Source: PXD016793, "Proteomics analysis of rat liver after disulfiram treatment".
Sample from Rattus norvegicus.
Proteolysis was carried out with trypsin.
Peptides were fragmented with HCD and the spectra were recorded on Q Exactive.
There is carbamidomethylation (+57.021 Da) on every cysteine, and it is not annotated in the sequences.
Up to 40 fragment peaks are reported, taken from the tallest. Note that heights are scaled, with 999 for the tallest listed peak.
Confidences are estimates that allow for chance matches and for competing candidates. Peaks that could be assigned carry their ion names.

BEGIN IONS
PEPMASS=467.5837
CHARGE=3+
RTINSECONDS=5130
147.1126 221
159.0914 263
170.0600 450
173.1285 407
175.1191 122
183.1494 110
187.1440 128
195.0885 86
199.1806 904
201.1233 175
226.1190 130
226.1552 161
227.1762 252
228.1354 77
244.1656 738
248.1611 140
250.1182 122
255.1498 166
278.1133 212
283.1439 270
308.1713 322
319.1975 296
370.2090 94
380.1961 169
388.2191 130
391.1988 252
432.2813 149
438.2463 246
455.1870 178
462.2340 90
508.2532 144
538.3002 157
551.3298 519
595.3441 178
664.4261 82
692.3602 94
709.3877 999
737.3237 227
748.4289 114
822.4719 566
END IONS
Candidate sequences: no reliable match